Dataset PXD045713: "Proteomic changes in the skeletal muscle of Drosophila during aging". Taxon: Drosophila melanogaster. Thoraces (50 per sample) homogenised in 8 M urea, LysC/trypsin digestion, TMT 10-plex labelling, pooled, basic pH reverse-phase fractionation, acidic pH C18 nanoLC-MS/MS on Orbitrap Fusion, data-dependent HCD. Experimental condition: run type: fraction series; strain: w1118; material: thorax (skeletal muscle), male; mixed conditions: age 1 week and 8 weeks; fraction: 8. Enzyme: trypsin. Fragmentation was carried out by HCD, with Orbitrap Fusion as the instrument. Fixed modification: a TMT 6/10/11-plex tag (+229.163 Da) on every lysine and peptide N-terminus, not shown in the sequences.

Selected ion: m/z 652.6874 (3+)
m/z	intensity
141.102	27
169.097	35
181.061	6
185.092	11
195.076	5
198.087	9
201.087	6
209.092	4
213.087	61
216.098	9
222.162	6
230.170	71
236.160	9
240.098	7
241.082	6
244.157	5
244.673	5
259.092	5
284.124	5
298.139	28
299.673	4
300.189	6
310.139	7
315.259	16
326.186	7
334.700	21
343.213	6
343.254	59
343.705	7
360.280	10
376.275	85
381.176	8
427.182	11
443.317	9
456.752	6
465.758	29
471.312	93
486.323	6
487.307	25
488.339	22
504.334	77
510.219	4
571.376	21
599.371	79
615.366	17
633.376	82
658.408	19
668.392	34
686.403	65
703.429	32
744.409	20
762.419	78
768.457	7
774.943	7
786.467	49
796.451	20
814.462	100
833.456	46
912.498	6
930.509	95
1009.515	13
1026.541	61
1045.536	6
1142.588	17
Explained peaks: b5 814.462, y6 930.509, b2 471.312, y1 376.275, y3 633.376, b3 599.371, y4 762.419, y2 504.334, whole tag 230.170, b4 686.403, int(PD) 213.087, b7 1026.541, b1 343.254, a5 786.467, y5 833.456, int(PA) 169.097, b4-H2O 668.392, y6^2 465.758, int(PAE) 298.139, int(PA-CO) 141.102, y2-NH3 487.307, a3 571.376, y4-H2O 744.409, b5-H2O 796.451, a4 658.408, y3-H2O 615.366, y8 1142.588, a1 315.259, b7-NH3 1009.515, int(PD-CO) 185.092, int(PAEE) 427.182, int(QS-H2O) 198.087, a2 443.317, int(QS) 216.098, int(PDPA) 381.176, int(PDP) 310.139, int(AE) 201.087, int(EE-H2O) 241.082, y6-H2O 912.498, y2-H2O 486.323, y7 1045.536, y6-H2O^2 456.752, y2-NH3^2 244.157, int(EE) 259.092, int(DPA) 284.124, int(PDPAE) 510.219
Shortlist:
  LQQSQPDPAEEQK - secure
Modifications: only the fixed ones
Calculated mass: 1955.0366 Da
Mass error: +1.9 ppm
Intensity explained: 90%
Bond coverage: 12 of 12
Order taken from the database: none